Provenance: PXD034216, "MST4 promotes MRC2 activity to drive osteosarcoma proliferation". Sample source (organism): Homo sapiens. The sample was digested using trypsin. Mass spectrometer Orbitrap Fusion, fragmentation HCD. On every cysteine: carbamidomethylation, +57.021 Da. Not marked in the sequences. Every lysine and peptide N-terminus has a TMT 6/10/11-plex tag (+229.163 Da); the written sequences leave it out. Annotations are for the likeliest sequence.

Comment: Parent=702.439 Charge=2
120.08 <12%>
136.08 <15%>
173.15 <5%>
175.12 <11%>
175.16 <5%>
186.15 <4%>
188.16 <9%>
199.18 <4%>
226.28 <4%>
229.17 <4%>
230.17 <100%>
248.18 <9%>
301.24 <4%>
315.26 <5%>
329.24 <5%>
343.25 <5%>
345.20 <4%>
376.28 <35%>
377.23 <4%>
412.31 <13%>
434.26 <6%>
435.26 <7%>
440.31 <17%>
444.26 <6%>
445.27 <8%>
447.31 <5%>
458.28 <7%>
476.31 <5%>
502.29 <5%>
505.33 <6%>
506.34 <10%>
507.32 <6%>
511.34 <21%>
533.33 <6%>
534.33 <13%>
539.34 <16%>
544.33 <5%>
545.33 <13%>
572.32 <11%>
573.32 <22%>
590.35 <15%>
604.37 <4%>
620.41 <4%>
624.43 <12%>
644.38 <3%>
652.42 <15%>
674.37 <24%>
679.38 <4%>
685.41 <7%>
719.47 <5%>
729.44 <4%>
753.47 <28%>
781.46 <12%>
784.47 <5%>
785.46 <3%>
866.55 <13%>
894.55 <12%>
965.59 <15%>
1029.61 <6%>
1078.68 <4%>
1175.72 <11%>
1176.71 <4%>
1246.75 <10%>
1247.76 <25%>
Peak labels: 230.17 is whole tag, 315.26 is a_1, 343.25 is b_1, 376.28 is y_1, 458.28 is b_2, 507.32 is y_2, 544.33 is a_3, 572.32 is b_3, 685.41 is b_4, 719.47 is y_4, 784.47 is b_5
Candidates, best first:
  IDNIVLMK, probability 90%
Modified residues: only the fixed ones
Calculated monoisotopic mass: 1402.8624 Da
Intensity explained: 27%
Backbone bonds with an ion: 7 of 7
Precursor neutral mass: 1402.863 Da
Order taken from the database: none